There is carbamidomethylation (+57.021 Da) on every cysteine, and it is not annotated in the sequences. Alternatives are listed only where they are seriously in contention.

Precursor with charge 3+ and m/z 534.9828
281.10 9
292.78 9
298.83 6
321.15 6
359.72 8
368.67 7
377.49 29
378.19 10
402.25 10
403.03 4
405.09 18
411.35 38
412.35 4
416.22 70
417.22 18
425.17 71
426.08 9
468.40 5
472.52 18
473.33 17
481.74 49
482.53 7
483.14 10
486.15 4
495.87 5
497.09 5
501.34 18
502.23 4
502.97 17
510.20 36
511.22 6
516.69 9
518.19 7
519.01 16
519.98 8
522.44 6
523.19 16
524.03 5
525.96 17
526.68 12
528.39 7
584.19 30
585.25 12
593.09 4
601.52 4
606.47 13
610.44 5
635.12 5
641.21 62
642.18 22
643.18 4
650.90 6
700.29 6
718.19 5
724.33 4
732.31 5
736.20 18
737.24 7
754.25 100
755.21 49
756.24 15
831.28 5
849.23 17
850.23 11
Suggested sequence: AVHNVNTIIGPALVGK
Match confidence: firm
Could also be: none close
Monoisotopic mass: 1601.9253 Da
Explained intensity: 63%
Backbone bonds with an ion: 8 of 15
Source protein: phosphopyruvate hydratase (KP509_31G055000, A0A8T2QYW8)
Observed mass: 1601.927 Da
Fragment ions: 292.78 is y6²⁺; 377.49 is y8²⁺; 416.22 is y4; 417.22 is y4+i; 425.17 is b8²⁺; 481.74 is b9²⁺; 501.34 is b10-H2O²⁺; 510.20 is b10²⁺; 584.19 is y6; 585.25 is y6+i; 635.12 is b6; 641.21 is y7; 642.18 is y7+i; 650.90 is b13²⁺; 700.29 is b14²⁺; 718.19 is b7-H2O; 736.20 is b7; 737.24 is b7+i; 754.25 is y8; 755.21 is y8+i; 831.28 is b8-H2O; 849.23 is b8; 850.23 is b8+i

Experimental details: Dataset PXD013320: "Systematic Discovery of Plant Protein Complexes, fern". The sample was taken from Ceratopteris richardii. Recorded for this sample: run type: fraction series; material: frond extract; extract: native extract, size exclusion chromatography. The protease used was trypsin. The instrument was Orbitrap Fusion. Fragment tolerance: 0.5 m/z.